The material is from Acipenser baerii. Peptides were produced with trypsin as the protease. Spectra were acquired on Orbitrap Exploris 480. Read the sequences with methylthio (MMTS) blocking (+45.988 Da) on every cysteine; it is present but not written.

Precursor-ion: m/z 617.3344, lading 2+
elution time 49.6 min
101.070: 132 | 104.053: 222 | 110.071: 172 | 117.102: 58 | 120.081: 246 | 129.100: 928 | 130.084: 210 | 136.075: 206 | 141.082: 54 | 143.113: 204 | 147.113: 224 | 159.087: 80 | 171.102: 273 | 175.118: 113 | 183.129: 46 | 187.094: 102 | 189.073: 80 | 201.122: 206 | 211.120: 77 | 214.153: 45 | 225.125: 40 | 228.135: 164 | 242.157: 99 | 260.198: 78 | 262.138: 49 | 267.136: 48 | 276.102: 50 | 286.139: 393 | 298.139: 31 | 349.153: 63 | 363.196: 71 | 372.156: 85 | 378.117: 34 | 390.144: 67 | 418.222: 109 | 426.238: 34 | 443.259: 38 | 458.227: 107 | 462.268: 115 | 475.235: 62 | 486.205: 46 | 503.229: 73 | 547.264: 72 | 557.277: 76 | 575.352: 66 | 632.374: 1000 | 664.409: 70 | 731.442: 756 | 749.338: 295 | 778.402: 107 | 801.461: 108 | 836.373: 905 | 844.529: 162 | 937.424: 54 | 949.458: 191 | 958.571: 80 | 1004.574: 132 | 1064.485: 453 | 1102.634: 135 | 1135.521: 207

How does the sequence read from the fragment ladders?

A neutral mass of 1232.654 Da follows from the precursor at m/z 617.3344 with charge 2+.

y fragments, read from the C-terminus, starting with one water and one proton (19.018):
y1 175.118: +156.100 = R
y3 363.196: +188.078 = a mass that would fit G + M, or S + T
y4 462.268: +99.072 = V
y5 575.352: +113.084 = L/I
y6 632.374: +57.022 = G
y7 731.442: +99.068 = V
y8 844.529: +113.087 = L/I
y9 958.571: +114.042 = N
y11 1102.634: +144.063 = a mass that would fit G + S
MH+ - last y ion: 131.03 = M

b ions in order from the N-terminus, measured from a proton (1.007):
b(n) 276.102: +275.095 = a mass that would fit M(+15.99) + Q
b(n) 390.144: +114.042 = N
b(n) 503.229: +113.085 = L/I

From these steps alone: M(144.063 Da)NLVGLV(188.078 Da)R. Any L could be I.

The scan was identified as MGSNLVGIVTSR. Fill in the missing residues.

GS accounts for the 144.063 gap (calc. 144.053).
TS accounts for the 188.078 gap (calc. 188.080).
The peptide's calculated mass is 1232.655 Da.

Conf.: high, 99%
Peak assignments: 632.374 is y6; 731.442 is y7; 104.053 is imm(M); 844.529 is y8; 1102.634 is y11; 462.268 is y4; 175.118 is y1; 958.571 is y9; 503.229 is b5; 363.196 is y3; 390.144 is b4; 575.352 is y5; 475.235 is a5; 276.102 is b3; 486.205 is b5-NH3
Likely co-fragmented peptide: VADISMAEWGR (2+, m/z 617.80): 286.139 is b3; 418.222 is y3; 547.264 is y4; 749.338 is y6; 836.373 is y7; 949.458 is y8; 1064.485 is y9; 1135.521 is y10